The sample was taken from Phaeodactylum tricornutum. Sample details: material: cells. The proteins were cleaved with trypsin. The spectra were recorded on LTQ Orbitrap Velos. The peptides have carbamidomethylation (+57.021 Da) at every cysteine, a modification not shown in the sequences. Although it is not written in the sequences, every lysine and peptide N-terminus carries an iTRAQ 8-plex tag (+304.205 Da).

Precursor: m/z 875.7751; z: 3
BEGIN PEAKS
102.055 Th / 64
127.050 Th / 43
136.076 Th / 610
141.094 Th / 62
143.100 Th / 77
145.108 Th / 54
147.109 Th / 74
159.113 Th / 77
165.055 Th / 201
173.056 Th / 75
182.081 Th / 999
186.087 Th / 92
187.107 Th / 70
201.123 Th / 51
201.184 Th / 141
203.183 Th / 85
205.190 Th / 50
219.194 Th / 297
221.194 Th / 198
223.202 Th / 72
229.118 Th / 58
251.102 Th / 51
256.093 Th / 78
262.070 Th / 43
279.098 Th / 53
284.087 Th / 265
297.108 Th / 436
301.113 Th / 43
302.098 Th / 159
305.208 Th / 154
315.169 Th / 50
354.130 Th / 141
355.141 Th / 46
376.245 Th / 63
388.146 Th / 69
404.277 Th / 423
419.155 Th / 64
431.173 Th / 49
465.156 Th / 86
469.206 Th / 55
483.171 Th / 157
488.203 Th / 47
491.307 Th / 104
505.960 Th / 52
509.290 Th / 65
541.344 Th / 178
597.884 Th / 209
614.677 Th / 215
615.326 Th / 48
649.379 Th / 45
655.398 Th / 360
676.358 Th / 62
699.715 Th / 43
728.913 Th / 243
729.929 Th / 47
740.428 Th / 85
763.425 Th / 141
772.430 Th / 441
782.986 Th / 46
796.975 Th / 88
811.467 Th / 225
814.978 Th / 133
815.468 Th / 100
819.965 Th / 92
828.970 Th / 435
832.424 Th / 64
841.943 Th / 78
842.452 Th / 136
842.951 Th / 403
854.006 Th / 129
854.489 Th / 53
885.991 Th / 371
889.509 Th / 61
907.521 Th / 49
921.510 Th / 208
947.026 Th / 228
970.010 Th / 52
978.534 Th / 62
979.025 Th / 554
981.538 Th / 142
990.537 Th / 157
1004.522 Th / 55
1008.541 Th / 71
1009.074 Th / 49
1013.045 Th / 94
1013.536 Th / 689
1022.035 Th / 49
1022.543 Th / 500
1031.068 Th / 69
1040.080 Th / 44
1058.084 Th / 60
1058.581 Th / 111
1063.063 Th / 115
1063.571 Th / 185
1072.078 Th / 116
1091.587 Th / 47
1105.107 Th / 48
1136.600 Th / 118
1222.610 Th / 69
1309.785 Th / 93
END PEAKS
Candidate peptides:
  VSGTKLDM(+15.99)SINADSVEGDY, probability 99%
Modified residues: oxidation on M8 | Chemical formula: C97[13C]14H181N27[15N]2O41S | Intensity explained: 63% | Bonds covered: 17 of 18 | Taxon: Phaeodactylum tricornutum | Neutral mass: 2624.303 Da | Order not shown by the fragments: G3-T4
Marked peaks: 102.055: immonium E, 136.076: immonium Y, 159.113: int SV-CO, 173.056: int GD, 182.081: y1+, 186.087: int NA, 187.107: int SV, 201.123: int SI, 229.118: int LD, 279.098: y2-H2O+, 284.087: int EGD-H2O, 297.108: y2+, 301.113: int NAD, 302.098: int EGD, 354.130: y3+, 388.146: int NADS, 404.277: b1+, 431.173: int DSVE, 465.156: y4-H2O+, 483.171: y4+, 491.307: b2+, 541.344: b5++, 597.884: b6++, 649.379: b4+, 655.398: b7++, 728.913: b8++, 763.425: b9-H2O++, 772.430: b9++, 819.965: b10-H2O++, 828.970: b10++, 885.991: b11++, 921.510: b12++, 970.010: b13-H2O++, 979.025: b13++, 1013.536: b14-H2O++, 1022.543: b14++, 1063.063: b15-H2O++, 1063.571: b15-NH3++, 1072.078: b15++, 1136.600: b16++, 1222.610: b18++, 1309.785: b7+